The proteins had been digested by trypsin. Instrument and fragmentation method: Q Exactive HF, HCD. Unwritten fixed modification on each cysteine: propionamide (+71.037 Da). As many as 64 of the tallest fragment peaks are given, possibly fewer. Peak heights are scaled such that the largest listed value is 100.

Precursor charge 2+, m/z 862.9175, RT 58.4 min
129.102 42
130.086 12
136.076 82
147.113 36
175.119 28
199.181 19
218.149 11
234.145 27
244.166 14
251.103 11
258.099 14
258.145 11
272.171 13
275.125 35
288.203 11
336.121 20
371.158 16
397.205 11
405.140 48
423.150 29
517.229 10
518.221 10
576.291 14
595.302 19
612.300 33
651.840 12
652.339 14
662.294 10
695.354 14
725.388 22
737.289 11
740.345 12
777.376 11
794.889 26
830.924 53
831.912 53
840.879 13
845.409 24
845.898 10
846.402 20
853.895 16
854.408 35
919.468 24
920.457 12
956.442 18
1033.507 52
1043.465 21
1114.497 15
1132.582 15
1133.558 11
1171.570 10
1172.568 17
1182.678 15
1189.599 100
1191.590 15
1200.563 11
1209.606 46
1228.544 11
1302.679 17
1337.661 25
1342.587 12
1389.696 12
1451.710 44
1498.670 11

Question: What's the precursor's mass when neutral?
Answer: Mass (neutral) 1723.820 Da, computed as (m/z − 1.00728) × 2.

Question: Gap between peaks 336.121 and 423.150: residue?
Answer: Here the gap is 87.029, a match for serine (S) with its residue mass of 87.032.

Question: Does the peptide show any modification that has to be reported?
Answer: No reportable modification.

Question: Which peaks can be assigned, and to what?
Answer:
- y12, 1189.599
- immonium Y, 136.076
- y10, 1033.507
- b4-H2O, 405.140
- y1-H2O, 129.102
- y1, 147.113
- precursor-NH3++, 854.408
- y6, 612.300
- b4, 423.150
- y2, 234.145
- y9, 919.468
- y8-NH3, 845.409
- y7, 725.388
- b3, 336.121
- y12++, 595.302
- y12-NH3, 1172.568
- y13, 1302.679
- y11, 1132.582
- y14++, 695.354
- y13++ M+1, 652.339
- y1-NH3, 130.086
- y13++, 651.840
- y14, 1389.696
- y3, 397.205
- internal SIG, 258.145
- internal YS, 251.103
- b12, 1200.563
- y12-H2O, 1171.570
- b5-H2O, 518.221

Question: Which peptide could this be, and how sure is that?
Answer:
  GDYSIGVNGHLSGAYSK 99%

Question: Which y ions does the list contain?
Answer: y1, y2, y3, y6, y7, y9, y10, y11, y12, y13 and y14.